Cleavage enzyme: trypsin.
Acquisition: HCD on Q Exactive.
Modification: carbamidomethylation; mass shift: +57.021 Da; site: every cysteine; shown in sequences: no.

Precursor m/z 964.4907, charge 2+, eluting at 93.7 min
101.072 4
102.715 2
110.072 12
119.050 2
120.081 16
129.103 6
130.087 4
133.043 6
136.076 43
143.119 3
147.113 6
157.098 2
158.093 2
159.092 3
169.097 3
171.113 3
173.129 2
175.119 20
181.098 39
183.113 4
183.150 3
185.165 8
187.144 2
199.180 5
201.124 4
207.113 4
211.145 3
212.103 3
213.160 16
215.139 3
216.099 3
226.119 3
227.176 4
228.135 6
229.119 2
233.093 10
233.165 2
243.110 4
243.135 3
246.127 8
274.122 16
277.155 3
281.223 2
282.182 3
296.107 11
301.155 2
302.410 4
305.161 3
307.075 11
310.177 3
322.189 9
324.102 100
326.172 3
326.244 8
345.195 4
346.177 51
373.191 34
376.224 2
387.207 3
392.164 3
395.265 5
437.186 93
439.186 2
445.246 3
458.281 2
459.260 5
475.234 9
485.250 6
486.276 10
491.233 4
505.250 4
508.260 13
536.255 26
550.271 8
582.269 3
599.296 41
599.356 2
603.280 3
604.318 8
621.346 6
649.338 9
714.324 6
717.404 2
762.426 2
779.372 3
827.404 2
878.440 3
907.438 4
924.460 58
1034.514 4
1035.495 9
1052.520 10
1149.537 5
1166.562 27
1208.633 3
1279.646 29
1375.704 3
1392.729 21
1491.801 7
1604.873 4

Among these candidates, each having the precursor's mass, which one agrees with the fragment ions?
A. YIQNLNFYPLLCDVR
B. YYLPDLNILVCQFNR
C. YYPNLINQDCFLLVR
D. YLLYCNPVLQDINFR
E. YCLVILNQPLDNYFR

E fits best. b and y ions with a match: 2 for A, 1 for B, 2 for C, 4 for D and 18 for E.

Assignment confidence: 0.99
Marked peaks: 101.072 -> imm Q; 120.081 -> imm F; 133.043 -> imm C(cam); 136.076 -> imm Y; 158.093 -> y1-NH3+; 175.119 -> y1+; 183.150 -> int. PL-CO; 185.165 -> int. LV-CO; 199.180 -> int. IL-CO; 201.124 -> int. LD-CO; 211.145 -> int. PL; 213.160 -> int. LV; 226.119 -> int. QP; 227.176 -> int. IL; 228.135 -> int. LN; 229.119 -> int. LD; 243.110 -> int. NQ; 246.127 -> int. CL-CO; 274.122 -> int. CL; 296.107 -> a2+; 305.161 -> y2-NH3+; 322.189 -> y2+; 324.102 -> b2+; 326.172 -> int. PLD; 326.244 -> int. LVI; 373.191 -> int. CLV; 437.186 -> b3+; 485.250 -> y3+; 486.276 -> int. CLVI; 508.260 -> a4+; 536.255 -> b4+; 582.269 -> y4-NH3+; 599.296 -> y4+; 603.280 -> int. PLDNY; 621.346 -> a5+; 649.338 -> b5+; 714.324 -> y5+; 762.426 -> b6+; 827.404 -> y6+; 907.438 -> y7-NH3+; 924.460 -> y7+; 1034.514 -> y8-H2O+; 1035.495 -> y8-NH3+; 1052.520 -> y8+; 1149.537 -> y9-NH3+; 1166.562 -> y9+; 1279.646 -> y10+; 1375.704 -> y11-NH3+; 1392.729 -> y11+; 1491.801 -> y12+; 1604.873 -> y13+